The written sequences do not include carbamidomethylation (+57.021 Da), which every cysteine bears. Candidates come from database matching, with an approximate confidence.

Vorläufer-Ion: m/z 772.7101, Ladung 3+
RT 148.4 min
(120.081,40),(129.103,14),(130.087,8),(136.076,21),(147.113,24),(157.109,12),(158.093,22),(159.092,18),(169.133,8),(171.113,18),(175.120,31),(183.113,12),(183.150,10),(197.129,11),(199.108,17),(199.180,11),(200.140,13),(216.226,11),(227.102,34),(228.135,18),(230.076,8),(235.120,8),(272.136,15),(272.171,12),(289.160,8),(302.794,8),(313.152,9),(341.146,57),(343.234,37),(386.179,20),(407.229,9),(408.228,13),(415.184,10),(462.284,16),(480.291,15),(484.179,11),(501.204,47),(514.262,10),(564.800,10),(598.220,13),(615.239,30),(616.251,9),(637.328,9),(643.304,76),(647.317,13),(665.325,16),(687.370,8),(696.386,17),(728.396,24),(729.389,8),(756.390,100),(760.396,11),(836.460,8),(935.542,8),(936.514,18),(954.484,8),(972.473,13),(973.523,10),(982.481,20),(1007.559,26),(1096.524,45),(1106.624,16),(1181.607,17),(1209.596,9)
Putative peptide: RNDDNPFITDRFEFFIGGR
Confidence: good
Modified residues: none | Theoretical neutral mass: 2315.1083 Da | Error: +0.1 ppm | Bonds covered: 8 of 18 | Taxon: Proteus mirabilis | Order taken from the database: R1-D3, P6-F7, I8-D10, R11-E13, F14-I16
Peak assignments:
- Imm-F, 120.081
- y1-H2O, 157.109
- y1-NH3, 158.093
- y1, 175.120
- int IGG, 228.135
- y3-NH3, 272.136
- y3, 289.160
- b3, 386.179
- int FFI, 408.228
- b4-NH3, 484.179
- b4, 501.204
- y9²⁺, 564.800
- b5-NH3, 598.220
- b5, 615.239
- y6, 696.386
- y12²⁺, 729.389
- y8-H2O, 954.484
Likely interfering peptide: RDLEEIPENIVADLDIHPVK, 3+, precursor 772.41. Ions: y1 147.113, y3 343.234, y4 480.291, b4 514.262, b5 643.304, b6 756.390, y8 936.514, b8 982.481, b9 1096.524, y10 1106.624

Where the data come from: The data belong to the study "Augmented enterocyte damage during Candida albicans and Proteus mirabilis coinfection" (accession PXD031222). The study covers Candida albicans and Proteus mirabilis HI4320. Recorded for this sample: strain: HI4320; medium: KBM cell culture medium; treatment: none (unconditioned medium); time: 5 h. Digest: trypsin. Acquisition instrument: Q Exactive HF.